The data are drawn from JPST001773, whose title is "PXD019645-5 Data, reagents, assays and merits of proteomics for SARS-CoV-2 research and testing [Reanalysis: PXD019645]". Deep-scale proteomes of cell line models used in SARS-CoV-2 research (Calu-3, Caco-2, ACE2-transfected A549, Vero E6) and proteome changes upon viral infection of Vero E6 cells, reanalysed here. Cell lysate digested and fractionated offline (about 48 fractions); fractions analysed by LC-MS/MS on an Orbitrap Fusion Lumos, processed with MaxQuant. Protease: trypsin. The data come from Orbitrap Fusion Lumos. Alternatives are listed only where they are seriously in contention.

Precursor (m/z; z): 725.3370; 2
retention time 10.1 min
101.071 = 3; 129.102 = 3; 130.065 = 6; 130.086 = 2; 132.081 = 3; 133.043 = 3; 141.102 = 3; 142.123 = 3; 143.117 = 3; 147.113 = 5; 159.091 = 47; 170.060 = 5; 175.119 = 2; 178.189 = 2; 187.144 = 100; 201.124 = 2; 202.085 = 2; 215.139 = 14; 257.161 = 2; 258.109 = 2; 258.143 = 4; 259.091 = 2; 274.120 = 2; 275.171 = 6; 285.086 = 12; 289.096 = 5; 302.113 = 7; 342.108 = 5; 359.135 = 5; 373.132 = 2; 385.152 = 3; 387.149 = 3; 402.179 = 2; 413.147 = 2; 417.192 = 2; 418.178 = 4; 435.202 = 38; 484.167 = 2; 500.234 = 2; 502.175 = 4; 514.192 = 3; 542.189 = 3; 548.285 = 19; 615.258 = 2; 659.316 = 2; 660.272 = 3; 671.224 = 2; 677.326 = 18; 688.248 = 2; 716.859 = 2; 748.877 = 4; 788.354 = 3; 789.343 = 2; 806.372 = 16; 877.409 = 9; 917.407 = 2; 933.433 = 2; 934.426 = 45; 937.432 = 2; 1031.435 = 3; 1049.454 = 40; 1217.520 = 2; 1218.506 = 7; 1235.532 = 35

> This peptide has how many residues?
Peptide length = 12 residues.

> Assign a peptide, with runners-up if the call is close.
1. TIWDGAEEIC[Carbamidomethyl]QK - 99%

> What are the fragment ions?
187.144: a(2), 159.091: W immonium, 934.426: y(8), 1049.454: y(9), 435.202: y(3), 1235.532: y(10), 548.285: y(4), 677.326: y(5), 806.372: y(6), 215.139: b(2), 877.409: y(7), 302.113: internal WD, 1218.506: y(10)-NH3, 275.171: y(2), 289.096: internal C[Carbamidomethyl]Q, 359.135: internal WDG, 147.113: y(1), 418.178: y(3)-NH3, 258.143: y(2)-NH3, 1031.435: y(9)-H2O, 133.043: C(cam) immonium, 101.071: Q immonium, 387.149: internal GAEE, 788.354: y(6)-H2O, 129.102: y(1)-H2O, 373.132: internal DGAE, 259.091: internal EE, 257.161: y(2)-H2O, 274.120: internal IC[Carbamidomethyl], 659.316: y(5)-H2O, 417.192: y(3)-H2O, 130.086: y(1)-NH3, 402.179: internal IC[Carbamidomethyl]Q, 789.343: y(6)-NH3, 917.407: y(8)-NH3, 1217.520: y(10)-H2O, 258.109: internal GAE

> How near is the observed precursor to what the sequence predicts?
With a calculated m/z of 725.3376, the error comes to -0.8 ppm.

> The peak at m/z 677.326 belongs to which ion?
The m/z 677.326 peak is y(5), meaning the last 5 residues (EICQK), charge 1+.

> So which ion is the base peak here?
You are looking at a(2) at m/z 187.144, which corresponds to the first 2 residues (TI), charge 1+, minus CO.